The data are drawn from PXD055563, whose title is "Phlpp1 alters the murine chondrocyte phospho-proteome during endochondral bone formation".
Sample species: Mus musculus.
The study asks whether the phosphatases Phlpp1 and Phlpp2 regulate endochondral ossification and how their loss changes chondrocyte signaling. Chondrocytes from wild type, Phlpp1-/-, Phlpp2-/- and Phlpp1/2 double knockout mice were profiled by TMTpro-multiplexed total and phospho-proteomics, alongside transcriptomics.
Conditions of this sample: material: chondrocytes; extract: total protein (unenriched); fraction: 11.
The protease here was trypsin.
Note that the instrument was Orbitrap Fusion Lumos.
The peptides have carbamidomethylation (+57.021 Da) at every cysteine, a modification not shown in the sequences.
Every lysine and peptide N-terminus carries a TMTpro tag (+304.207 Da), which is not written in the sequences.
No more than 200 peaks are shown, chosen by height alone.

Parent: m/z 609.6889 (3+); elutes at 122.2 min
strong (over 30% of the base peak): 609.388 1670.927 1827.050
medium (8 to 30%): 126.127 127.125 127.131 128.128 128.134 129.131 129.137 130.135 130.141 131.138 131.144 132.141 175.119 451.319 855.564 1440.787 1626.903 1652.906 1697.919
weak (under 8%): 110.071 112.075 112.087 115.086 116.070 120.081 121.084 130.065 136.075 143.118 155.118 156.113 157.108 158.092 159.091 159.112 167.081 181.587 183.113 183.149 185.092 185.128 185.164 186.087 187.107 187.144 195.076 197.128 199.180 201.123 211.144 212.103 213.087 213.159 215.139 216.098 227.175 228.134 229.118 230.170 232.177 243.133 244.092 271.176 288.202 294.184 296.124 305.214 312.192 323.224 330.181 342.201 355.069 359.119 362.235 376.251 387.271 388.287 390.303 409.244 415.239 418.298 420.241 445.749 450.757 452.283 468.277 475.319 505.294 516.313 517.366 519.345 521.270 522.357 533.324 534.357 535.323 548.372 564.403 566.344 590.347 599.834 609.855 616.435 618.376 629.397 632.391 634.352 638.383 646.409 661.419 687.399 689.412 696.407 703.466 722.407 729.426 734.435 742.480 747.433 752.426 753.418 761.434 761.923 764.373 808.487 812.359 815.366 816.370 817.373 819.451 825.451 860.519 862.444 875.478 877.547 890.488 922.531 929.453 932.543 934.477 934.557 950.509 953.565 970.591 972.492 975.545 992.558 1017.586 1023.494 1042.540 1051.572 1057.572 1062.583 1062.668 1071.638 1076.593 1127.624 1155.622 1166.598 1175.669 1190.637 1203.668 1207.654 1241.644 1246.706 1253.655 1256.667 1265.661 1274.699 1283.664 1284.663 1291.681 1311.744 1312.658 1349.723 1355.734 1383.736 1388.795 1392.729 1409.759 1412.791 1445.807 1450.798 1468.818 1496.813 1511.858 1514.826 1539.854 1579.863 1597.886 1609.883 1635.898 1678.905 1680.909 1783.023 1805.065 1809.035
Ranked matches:
#1 LTTNTDLILEVLR plus a sodium ion in place of a proton (+21.982 Da), site not determined (prob. 90%)
From protein: La-related protein 4 (Larp4, Q8BWW4); Neutral mass: 1826.045 Da
What each peak is: 175.119 y1 +R, 288.202 y2 +L, 387.271 y3 +V, 516.313 y4 +E, 629.397 y5 +L, 742.480 y6 +I, 855.564 y7 +L, 1207.654 y10 +NTD[+21.9819], 1409.759 y12 +TT, 418.298 b1 +L, 519.345 b2 +T, 734.435 b4 +TN, 972.492 b6 +TD[+21.9819], 1311.744 b9 +LIL, 1440.787 b10 +E, 1539.854 b11 +V, 157.108 y1-H2O, 158.092 y1-NH3, 271.176 y2-NH3, 975.545 y8-NH3, 1076.593 y9-NH3, 1190.637 y10-NH3, 1291.681 y11-NH3, 1392.729 y12-NH3, 1635.898 b12-NH3, 390.303 a1, 1412.791 a10, 1511.858 a11, 1827.050 p, 112.087 imm(R-NH3), 305.214 tag ion, 126.127 tag reporter, 127.125 tag reporter, 127.131 tag reporter, 128.128 tag reporter, 128.134 tag reporter, 129.131 tag reporter, 129.137 tag reporter, 130.135 tag reporter, 130.141 tag reporter, 131.138 tag reporter, 131.144 tag reporter, 132.141 tag reporter